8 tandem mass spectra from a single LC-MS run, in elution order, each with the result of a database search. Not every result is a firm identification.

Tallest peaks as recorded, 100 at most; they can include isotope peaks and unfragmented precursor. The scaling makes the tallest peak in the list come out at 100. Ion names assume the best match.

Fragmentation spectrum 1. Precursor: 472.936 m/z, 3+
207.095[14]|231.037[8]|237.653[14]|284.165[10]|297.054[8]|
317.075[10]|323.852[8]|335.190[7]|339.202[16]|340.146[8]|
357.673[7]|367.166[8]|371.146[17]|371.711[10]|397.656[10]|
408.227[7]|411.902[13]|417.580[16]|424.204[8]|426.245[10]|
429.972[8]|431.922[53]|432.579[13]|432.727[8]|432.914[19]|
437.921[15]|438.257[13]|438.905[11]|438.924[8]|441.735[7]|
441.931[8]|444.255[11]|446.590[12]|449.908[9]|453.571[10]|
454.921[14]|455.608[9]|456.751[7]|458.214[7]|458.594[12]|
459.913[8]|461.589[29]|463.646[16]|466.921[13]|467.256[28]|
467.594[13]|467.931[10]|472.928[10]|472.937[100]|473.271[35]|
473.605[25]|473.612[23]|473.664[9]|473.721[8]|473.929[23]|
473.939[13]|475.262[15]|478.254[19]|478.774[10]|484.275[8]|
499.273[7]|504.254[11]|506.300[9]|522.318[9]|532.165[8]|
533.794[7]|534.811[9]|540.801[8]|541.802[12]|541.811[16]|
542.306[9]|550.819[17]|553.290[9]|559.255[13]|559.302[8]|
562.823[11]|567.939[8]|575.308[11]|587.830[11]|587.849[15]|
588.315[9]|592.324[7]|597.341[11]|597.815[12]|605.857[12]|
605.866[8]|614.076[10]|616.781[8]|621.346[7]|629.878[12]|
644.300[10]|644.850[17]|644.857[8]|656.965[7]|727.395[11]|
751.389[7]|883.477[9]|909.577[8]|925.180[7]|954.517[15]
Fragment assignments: 207.095 (y2), 284.165 (b5-H2O++), 335.190 (y3), 339.202 (b3-NH3), 408.227 (y8-NH3++), 456.751 (b8++), 467.256 (precursor-NH3+++), 467.594 (precursor-NH3+++ isotope), 467.931 (precursor-NH3+++ 2nd isotope), 472.937 (precursor+++), 473.271 (precursor+++ isotope), 473.605 (precursor+++ 2nd isotope), 541.811 (b10++), 587.830 (y11++), 597.341 (b11-NH3++), 605.857 (b11++), 644.850 (y12++)
Rank 1: KNITQRGNVAKTS
Match confidence: 50%

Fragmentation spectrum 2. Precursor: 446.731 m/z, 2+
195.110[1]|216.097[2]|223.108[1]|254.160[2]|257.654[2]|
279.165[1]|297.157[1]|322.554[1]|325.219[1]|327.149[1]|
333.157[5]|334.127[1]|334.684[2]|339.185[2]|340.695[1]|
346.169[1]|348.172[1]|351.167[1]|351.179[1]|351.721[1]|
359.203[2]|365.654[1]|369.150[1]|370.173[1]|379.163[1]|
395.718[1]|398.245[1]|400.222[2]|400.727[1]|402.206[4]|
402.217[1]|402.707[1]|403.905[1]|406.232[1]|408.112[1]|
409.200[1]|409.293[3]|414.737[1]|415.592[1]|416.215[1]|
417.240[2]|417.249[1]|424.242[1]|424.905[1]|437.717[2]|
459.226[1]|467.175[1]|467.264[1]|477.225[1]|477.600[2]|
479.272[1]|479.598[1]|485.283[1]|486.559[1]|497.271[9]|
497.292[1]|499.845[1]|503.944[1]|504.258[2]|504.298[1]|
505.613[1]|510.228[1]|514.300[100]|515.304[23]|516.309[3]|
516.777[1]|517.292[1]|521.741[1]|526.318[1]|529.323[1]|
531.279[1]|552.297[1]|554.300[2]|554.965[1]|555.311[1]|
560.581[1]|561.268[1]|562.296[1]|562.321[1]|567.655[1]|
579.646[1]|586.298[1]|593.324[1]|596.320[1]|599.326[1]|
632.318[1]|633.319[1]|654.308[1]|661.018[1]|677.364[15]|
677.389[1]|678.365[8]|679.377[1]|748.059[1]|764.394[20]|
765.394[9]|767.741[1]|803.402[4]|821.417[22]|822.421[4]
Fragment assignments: 216.097 (b3), 254.160 (internal-PR), 257.654 (y4++), 339.185 (y5++), 351.167 (a4), 379.163 (b4), 400.222 (y3-NH3), 402.206 (y7-H2O++), 402.707 (y7-H2O++ isotope), 417.249 (y3), 497.271 (y4-NH3), 504.258 (internal-SYPR), 514.300 (y4), 515.304 (y4 isotope), 516.309 (y4 2nd isotope), 632.318 (b6), 677.364 (y5), 678.365 (y5 isotope), 764.394 (y6), 765.394 (y6 isotope), 803.402 (y7-H2O), 821.417 (y7), 822.421 (y7 isotope)
Rank 1: AGSYPRLE
Match confidence: 95%

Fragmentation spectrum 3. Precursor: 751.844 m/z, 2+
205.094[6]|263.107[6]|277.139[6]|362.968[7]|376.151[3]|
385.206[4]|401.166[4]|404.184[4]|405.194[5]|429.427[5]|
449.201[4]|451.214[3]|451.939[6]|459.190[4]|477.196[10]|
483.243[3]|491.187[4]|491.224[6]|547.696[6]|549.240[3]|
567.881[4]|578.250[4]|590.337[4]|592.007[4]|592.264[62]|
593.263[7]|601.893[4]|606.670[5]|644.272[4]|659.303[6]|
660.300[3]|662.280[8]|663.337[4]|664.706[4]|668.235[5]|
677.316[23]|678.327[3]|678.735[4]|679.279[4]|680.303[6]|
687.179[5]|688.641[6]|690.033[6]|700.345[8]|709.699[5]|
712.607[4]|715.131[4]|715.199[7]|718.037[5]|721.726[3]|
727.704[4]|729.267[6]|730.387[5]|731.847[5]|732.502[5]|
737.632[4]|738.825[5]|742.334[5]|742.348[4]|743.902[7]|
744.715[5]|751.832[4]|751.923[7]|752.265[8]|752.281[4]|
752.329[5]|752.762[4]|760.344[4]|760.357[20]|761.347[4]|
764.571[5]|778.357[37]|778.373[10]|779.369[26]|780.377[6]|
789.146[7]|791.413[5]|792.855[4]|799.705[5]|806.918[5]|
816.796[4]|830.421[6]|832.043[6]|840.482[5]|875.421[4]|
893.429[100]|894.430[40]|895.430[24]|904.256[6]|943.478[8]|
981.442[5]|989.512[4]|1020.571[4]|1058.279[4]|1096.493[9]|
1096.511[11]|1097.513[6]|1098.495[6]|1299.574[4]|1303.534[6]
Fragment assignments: nothing assigned
Rank 1: unassigned

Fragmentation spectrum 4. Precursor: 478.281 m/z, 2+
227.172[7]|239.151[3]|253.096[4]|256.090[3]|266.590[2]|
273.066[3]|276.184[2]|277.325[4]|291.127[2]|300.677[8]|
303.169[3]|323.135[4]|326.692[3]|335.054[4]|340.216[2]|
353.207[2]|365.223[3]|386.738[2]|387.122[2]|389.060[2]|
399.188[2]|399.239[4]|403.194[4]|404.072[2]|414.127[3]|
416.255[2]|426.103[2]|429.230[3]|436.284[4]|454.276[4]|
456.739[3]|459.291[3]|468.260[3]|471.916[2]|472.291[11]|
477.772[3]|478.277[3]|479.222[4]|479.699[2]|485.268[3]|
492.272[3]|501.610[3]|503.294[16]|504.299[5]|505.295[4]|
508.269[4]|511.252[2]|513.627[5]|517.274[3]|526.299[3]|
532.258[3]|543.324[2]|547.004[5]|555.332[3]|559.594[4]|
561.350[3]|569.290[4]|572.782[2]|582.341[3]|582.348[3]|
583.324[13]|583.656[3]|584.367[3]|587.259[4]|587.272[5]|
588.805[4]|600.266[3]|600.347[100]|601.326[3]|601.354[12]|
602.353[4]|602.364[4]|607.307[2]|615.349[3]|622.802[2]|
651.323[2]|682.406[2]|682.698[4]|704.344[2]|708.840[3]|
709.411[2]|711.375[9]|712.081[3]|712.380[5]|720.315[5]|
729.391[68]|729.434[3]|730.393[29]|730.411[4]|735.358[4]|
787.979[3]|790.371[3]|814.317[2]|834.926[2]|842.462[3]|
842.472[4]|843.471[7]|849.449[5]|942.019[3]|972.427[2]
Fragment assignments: 227.172 (b2), 300.677 (y5++), 399.239 (y3-NH3), 454.276 (internal-PSLR), 503.294 (y4), 504.299 (y4 isotope), 582.341 (y5-H2O), 583.324 (y5-NH3), 600.347 (y5), 601.354 (y5 isotope), 602.353 (y5 2nd isotope), 711.375 (y6-H2O), 712.380 (y6-H2O isotope), 729.391 (y6), 730.393 (y6 isotope), 842.472 (y7)
Rank 1: IIEPSLRQ
Match confidence: 95%

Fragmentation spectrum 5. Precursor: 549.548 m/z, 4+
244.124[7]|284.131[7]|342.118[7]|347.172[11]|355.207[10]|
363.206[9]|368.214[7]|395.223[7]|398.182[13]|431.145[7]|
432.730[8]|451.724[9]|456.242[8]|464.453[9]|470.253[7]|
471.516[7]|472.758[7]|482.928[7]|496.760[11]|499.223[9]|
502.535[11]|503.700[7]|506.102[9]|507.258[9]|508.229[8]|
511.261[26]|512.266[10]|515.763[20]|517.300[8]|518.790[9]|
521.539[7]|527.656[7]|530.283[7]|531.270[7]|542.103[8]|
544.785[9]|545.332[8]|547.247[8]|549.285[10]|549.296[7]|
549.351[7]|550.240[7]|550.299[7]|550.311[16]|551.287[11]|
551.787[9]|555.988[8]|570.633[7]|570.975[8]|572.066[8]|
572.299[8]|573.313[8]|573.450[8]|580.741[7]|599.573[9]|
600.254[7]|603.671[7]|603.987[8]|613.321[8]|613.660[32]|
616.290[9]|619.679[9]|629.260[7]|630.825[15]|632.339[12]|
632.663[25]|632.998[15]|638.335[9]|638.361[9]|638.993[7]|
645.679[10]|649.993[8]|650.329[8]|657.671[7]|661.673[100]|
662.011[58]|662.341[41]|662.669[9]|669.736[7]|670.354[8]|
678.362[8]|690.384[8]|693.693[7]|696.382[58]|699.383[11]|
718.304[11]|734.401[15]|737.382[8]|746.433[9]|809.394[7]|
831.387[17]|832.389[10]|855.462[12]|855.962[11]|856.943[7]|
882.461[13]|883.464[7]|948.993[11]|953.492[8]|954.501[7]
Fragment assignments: 284.131 (y3), 398.182 (y5), 511.261 (y6), 512.266 (y6 isotope), 570.633 (y17+++), 613.321 (b12-NH3++), 613.660 (y18+++), 632.663 (y19+++), 632.998 (y19+++ isotope), 661.673 (y20+++), 662.011 (y20+++ isotope), 662.341 (y20+++ 2nd isotope), 690.384 (y14++), 696.382 (y8), 699.383 (y21+++), 855.462 (y17++), 855.962 (y17++ isotope), 882.461 (y9), 883.464 (y9 isotope), 953.492 (y10), 954.501 (y10 isotope)
Rank 1: VLSGEDKSNIKAAWGKIGGHGA
Match confidence: 98%

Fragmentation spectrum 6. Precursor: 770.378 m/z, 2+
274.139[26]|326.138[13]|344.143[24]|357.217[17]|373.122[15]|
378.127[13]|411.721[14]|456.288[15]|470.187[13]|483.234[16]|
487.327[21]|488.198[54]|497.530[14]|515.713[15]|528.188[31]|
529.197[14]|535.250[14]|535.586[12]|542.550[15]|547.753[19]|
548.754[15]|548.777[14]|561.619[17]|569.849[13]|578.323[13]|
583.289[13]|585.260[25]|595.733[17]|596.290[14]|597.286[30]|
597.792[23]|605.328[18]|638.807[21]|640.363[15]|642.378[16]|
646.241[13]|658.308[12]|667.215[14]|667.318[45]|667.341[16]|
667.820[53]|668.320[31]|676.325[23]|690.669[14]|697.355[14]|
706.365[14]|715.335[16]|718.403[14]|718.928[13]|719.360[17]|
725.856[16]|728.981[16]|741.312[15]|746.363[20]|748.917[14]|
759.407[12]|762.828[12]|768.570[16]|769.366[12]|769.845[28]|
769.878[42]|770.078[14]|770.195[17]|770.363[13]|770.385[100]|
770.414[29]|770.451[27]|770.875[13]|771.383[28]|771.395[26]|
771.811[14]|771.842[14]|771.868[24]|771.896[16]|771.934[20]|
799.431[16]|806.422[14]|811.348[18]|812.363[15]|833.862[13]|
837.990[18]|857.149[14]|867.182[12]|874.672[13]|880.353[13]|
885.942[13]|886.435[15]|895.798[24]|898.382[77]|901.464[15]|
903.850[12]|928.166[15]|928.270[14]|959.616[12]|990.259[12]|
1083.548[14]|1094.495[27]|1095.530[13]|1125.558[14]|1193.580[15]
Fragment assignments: 470.187 (b4-H2O), 488.198 (b4), 547.753 (b10++), 585.260 (b5), 597.286 (b11++), 597.792 (b11++ isotope), 638.807 (b12-H2O++), 642.378 (y7), 667.318 (b13-H2O++), 667.820 (b13-NH3++), 668.320 (b13-NH3++ isotope), 676.325 (b13++), 697.355 (y14-NH3++), 725.856 (b14++), 770.385 (precursor++), 811.348 (b7), 880.353 (b8-H2O), 898.382 (b8), 1094.495 (b10), 1193.580 (b11)
Rank 1: [+42.0106]-SDKDPPESPVVTGVA
Match confidence: 95%

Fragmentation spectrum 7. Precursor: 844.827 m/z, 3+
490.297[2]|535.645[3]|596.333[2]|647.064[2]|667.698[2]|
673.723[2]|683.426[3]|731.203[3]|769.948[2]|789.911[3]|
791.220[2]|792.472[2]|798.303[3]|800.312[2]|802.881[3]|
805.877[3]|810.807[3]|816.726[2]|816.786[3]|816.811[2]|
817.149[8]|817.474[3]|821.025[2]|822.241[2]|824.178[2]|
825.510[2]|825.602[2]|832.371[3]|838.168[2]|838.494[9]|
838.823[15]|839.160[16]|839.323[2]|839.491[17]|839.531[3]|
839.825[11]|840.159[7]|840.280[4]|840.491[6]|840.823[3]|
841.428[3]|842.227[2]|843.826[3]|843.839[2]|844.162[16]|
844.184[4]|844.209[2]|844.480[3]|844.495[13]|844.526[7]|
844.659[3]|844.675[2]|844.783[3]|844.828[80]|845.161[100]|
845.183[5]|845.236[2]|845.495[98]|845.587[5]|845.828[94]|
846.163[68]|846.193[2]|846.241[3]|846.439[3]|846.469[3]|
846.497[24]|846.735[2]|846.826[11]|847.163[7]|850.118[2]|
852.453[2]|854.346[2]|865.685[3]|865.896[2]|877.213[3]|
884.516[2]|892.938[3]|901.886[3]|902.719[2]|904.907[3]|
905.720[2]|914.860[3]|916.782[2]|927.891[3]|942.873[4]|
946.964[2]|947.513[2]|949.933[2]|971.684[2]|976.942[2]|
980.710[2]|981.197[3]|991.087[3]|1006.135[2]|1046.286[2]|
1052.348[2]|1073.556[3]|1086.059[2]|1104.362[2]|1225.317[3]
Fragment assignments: nothing assigned
Rank 1: not identified

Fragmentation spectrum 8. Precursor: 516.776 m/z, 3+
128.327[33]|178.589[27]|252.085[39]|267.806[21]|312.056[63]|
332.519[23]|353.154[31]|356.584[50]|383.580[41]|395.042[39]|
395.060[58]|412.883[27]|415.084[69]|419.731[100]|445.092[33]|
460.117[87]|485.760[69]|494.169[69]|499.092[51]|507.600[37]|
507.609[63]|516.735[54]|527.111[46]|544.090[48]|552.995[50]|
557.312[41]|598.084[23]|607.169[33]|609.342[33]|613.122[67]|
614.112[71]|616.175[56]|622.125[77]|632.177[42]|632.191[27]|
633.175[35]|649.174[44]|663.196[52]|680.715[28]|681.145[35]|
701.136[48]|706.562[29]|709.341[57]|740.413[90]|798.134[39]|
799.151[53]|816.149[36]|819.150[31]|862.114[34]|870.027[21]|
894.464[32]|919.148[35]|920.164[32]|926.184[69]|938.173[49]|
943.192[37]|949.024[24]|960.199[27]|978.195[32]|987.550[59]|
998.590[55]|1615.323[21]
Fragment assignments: nothing assigned
Rank 1: no confident match

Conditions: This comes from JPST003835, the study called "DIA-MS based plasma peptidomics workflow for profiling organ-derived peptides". The material is from Mus musculus. The sample: material: pancreas; extract: endogenous peptide extract. The peptides under study were measured in the absence of a protease digestion step. Data acquired on timsTOF HT.